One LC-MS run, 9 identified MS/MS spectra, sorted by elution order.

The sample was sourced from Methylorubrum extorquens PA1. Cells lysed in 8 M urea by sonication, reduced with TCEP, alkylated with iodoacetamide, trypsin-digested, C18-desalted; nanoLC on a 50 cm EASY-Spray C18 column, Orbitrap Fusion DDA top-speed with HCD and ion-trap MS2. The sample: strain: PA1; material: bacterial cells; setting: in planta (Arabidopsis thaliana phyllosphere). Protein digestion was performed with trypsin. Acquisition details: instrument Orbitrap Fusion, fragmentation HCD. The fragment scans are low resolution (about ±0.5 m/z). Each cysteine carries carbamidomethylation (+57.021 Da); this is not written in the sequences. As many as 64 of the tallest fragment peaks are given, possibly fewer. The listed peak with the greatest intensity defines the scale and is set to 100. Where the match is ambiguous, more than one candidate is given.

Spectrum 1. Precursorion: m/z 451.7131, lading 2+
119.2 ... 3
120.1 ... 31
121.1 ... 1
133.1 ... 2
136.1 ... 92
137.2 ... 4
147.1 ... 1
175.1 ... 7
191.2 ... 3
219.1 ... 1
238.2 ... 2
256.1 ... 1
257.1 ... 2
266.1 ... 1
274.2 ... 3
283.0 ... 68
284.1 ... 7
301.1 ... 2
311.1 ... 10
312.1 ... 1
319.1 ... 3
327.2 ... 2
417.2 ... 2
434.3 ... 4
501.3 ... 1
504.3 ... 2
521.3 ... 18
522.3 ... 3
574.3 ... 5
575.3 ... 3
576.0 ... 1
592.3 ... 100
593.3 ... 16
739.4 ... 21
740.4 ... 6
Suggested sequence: YFASCVR
Match confidence: 99%
Cleavages seen: 6 of 6; Protein's organism: Methylorubrum extorquens; Order not fixed by the main ion series: none
Fragment matches:
175.1,y1 +R
274.2,y2 +V
434.3,y3 +C
521.3,y4 +S
592.3,y5 +A
739.4,y6 +F
311.1,b2 +YF
257.1,y2-NH3
574.3,y5-H2O
283.0,a2
120.1,immonium F
522.3,y4 13C
593.3,y5 13C
740.4,y6 13C

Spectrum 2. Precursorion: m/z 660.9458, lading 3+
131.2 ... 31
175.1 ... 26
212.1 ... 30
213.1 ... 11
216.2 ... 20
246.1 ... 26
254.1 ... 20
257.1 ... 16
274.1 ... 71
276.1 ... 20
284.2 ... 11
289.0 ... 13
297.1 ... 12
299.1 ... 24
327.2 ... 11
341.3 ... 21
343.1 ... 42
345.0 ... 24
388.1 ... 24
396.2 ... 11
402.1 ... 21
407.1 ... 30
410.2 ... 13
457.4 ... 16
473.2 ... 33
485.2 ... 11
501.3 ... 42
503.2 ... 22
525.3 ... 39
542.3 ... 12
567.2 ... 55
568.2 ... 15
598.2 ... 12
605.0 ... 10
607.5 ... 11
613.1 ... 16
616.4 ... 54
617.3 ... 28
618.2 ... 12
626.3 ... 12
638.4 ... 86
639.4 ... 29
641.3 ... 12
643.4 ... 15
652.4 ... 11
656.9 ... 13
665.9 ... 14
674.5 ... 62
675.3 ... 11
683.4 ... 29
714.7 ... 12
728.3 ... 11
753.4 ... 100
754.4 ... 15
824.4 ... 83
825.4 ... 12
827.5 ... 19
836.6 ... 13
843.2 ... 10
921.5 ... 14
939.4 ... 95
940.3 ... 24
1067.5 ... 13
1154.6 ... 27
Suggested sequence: LCAGVDPNSQDADACMTR
Match confidence: 99%
Cleavages seen: 15 of 17; Protein's organism: Methylorubrum extorquens; Order not fixed by the main ion series: L1-C2, P7-N8
Fragment matches:
175.1,y1 +R
276.1,y2 +T
407.1,y3 +M
567.2,y4 +C
284.2,y4++
638.4,y5 +A
753.4,y6 +D
824.4,y7 +A
939.4,y8 +D
1067.5,y9 +Q
1154.6,y10 +S
683.4,y12++ +PN
274.1,b2 +LC
345.0,b3 +A
402.1,b4 +G
501.3,b5 +V
616.4,b6 +D
827.5,b8 +PN
327.2,b3-H2O
246.1,a2
568.2,y4 13C
617.3,b6 13C
639.4,y5 13C
754.4,y6 13C
825.4,y7 13C
940.3,y8 13C

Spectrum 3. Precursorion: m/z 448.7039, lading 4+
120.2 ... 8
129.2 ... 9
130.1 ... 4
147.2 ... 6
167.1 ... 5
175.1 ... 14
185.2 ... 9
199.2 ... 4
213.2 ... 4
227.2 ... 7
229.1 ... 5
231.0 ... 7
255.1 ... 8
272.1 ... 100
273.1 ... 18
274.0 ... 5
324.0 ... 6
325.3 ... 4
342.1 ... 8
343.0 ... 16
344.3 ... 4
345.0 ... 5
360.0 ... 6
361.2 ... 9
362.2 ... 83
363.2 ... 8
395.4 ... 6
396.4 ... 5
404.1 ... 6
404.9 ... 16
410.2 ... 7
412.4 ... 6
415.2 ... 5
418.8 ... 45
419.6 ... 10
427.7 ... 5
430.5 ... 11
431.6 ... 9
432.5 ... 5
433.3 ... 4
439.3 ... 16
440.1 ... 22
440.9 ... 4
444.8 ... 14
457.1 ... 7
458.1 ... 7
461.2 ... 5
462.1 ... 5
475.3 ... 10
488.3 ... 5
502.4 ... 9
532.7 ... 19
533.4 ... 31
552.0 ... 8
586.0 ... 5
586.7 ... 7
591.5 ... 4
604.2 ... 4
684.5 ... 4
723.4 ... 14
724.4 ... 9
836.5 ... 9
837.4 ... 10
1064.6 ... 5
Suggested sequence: HGEHFDLIDPEDDPR
Match confidence: 99%
Cleavages seen: 8 of 14; Order not fixed by the main ion series: H1-H4, F5-D6, P10-E11
Fragment matches:
175.1,y1 +R
272.1,y2 +P
502.4,y4 +DD
461.2,b4
723.4,b6 +FD
362.2,b6++
836.5,b7 +L
418.8,b7++
475.3,b8++ +I
1064.6,b9 +D
532.7,b9++
167.1,a2
120.2,immonium F

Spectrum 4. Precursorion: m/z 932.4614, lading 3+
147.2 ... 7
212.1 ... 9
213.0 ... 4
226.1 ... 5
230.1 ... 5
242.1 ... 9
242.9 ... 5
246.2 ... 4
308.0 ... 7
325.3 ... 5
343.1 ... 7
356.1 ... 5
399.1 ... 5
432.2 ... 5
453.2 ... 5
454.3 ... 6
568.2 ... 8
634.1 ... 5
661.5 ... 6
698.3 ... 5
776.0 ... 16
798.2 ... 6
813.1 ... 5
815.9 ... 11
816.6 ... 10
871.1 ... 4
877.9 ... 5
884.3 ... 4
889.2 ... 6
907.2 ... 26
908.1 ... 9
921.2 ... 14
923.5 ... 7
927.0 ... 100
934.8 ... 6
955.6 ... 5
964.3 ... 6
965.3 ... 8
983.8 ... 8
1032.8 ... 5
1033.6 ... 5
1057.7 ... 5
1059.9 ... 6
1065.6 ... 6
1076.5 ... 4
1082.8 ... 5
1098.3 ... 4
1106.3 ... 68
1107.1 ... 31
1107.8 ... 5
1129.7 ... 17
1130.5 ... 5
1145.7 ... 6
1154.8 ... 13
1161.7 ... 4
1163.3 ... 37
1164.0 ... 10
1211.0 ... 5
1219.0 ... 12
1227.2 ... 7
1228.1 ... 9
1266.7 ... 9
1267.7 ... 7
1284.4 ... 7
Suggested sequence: QTLQNPWDAFAEKHPVGSEVEGEVK
Match confidence: 99%
Cleavages seen: 13 of 24; Protein's organism: Methylorubrum extorquens; Order not fixed by the main ion series: Q1-T2, W7-D8, A9-F10, A11-K13, V16-E21, G22-E23
Fragment matches:
147.2,y1 +K
246.2,y2 +V
432.2,y4 +GE
1032.8,y10
1129.7,y11 +P
1266.7,y12 +H
634.1,y12++
798.2,y15++ +AEK
907.2,y17++ +AF
1057.7,y19++ +WD
1106.3,y20++ +P
1163.3,y21++ +N
776.0,y21+++
1227.2,y22++ +Q
230.1,b2 +QT
212.1,b2-H2O
325.3,b3-H2O
454.3,b4-NH3
1130.5,y11 13C
1267.7,y12 13C

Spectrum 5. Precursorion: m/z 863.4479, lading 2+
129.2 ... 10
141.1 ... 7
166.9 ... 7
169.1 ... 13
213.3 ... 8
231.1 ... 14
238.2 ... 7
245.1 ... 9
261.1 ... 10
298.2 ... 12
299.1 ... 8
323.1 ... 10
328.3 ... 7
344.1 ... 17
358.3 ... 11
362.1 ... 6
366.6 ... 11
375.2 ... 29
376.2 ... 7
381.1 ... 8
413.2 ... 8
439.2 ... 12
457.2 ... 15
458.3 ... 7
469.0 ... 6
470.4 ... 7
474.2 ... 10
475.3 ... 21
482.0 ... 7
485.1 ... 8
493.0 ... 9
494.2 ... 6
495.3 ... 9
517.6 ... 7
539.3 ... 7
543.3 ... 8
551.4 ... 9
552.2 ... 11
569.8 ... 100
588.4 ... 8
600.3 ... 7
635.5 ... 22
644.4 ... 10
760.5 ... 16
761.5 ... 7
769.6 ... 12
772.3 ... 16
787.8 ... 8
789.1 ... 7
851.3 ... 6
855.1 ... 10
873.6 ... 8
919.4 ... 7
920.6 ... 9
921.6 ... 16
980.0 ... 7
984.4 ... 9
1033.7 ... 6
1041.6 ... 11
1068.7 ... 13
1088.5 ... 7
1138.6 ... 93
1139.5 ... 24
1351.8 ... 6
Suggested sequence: LLTEMPGPDGDAVAAIR
Match confidence: 90%
Cleavages seen: 7 of 16; Order not fixed by the main ion series: L1-T3, P8-D9, G10-D11, A12-R17
Fragment matches:
600.3,y6
772.3,y8 +GD
984.4,y10 +PD
493.0,y10++
1041.6,y11 +G
1138.6,y12 +P
569.8,y12++
635.5,y13++ +M
328.3,b3 +LLT
457.2,b4 +E
588.4,b5 +M
413.2,y4-NH3
439.2,b4-H2O
1139.5,y12 13C

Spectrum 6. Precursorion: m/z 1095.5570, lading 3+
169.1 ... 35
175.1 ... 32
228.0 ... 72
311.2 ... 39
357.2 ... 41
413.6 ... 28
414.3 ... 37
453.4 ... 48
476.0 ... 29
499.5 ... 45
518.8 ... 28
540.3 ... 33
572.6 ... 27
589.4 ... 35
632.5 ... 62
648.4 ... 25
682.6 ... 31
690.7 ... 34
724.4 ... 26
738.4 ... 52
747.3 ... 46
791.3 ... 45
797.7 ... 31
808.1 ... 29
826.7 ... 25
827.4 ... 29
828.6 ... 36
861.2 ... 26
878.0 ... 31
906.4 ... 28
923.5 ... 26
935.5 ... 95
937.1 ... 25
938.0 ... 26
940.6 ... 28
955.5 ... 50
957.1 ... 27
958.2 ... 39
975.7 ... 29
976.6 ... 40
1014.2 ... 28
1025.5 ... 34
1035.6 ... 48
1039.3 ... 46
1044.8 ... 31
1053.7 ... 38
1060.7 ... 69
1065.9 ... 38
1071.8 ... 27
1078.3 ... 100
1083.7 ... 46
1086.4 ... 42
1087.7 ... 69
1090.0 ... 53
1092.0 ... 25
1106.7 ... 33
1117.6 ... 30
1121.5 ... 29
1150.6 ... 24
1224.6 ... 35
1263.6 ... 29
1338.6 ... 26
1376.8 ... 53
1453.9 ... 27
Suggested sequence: LNPVTSATRIPLIANGTIDLECGSTTNNADR
Match confidence: 90%
Cleavages seen: 12 of 30; Order not fixed by the main ion series: L1-N2, P3-R9, N15-L20, E21-C22, G23-S24, N27-D30
Fragment matches:
175.1,y1 +R
589.4,y5
791.3,y7 +TT
935.5,y9 +GS
1224.6,y11 +EC
228.0,b2 +LN
940.6,b9
1053.7,b10 +I
1150.6,b11 +P
1263.6,b12 +L
632.5,b12++
1376.8,b13 +I
724.4,b14++ +A
923.5,b9-NH3
1035.6,b10-H2O
1453.9,b28-H2O++
1014.2,y29-H2O+++ or y29-NH3+++

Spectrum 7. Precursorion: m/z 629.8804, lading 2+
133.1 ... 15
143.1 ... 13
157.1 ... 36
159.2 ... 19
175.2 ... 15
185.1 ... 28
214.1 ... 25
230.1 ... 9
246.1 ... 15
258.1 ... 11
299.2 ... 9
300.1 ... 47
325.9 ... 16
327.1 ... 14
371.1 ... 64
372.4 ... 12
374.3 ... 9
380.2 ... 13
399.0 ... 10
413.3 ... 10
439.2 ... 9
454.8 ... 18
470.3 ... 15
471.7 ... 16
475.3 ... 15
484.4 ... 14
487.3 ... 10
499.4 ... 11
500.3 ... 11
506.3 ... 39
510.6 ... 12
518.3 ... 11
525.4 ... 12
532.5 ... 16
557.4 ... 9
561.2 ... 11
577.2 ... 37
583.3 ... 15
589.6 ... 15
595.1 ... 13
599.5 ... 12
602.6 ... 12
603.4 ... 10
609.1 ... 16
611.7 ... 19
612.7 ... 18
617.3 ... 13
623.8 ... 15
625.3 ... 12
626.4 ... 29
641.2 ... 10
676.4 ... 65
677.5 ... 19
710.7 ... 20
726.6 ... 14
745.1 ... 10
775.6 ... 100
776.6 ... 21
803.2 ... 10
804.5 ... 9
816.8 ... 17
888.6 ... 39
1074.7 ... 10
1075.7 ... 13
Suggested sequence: LADAIVVAALFR
Match confidence: 99%
Cleavages seen: 8 of 11; Order not fixed by the main ion series: L1-A2, A9-F11
Fragment matches:
175.2,y1 +R
506.3,y4 +ALF
577.2,y5 +A
676.4,y6 +V
775.6,y7 +V
888.6,y8 +I
1074.7,y10 +DA
185.1,b2 +LA
300.1,b3 +D
371.1,b4 +A
484.4,b5 +I
583.3,b6 +V
157.1,a2 or y1-H2O
677.5,y6 13C
776.6,y7 13C

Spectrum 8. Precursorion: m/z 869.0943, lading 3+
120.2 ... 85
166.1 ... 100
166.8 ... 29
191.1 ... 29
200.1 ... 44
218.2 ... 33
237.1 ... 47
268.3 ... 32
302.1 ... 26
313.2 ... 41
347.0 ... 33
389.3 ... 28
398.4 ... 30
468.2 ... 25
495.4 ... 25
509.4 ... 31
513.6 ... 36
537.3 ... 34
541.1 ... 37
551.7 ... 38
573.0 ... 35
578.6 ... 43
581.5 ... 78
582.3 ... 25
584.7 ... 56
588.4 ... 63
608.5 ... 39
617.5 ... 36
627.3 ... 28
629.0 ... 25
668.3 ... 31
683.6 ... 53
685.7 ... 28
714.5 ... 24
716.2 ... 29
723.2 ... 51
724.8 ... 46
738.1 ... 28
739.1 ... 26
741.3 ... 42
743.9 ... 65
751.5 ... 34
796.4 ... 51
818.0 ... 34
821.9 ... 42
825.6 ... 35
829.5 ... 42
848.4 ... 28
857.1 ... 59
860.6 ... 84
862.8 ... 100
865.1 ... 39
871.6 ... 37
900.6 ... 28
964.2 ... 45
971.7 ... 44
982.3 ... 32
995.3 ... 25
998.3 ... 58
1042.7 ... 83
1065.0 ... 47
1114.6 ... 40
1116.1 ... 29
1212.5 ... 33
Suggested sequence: AMVSPYFEAPPQVEHTELTLQAF
Match confidence: 90%
Cleavages seen: 5 of 22; Order not fixed by the main ion series: A1-V3, P5-F7, E8-Q21
Fragment matches:
166.1,y1 +F
237.1,y2 +A
302.1,b3 +AMV
389.3,b4 +S
796.4,b7 +PYF
468.2,b5-H2O
120.2,immonium F

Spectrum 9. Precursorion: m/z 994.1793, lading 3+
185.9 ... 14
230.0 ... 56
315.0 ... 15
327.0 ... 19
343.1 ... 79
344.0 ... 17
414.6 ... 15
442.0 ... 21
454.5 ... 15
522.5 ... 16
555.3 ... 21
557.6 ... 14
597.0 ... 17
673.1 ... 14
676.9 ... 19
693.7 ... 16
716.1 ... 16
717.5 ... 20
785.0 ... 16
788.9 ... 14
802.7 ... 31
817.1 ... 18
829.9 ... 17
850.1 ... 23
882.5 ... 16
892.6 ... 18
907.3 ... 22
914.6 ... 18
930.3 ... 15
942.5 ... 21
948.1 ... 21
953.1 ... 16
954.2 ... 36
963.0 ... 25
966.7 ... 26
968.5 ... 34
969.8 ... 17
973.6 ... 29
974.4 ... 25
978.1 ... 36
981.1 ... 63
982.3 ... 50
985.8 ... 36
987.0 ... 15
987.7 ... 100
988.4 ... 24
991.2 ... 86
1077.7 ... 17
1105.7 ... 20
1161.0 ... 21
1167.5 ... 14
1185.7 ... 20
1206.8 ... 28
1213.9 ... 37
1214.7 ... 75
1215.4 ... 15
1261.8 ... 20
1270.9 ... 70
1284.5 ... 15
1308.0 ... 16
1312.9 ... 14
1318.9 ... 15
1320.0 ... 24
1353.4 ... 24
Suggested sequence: DNLVLGSEGNGIDGAHILTPMPYLISAGR
Match confidence: 90%
Cleavages seen: 7 of 28; Order not fixed by the main ion series: D1-N2, V4-L5, G6-G11, I12-D13, G14-A15, H16-P20, M21-R29
Fragment matches:
785.0,y14++
963.0,y18++
1213.9,y24++
1320.0,y26++ +VL
230.0,b2 +DN
343.1,b3 +L
555.3,b5 +VL
1284.5,b13
987.7,b20++
954.2,y18-H2O++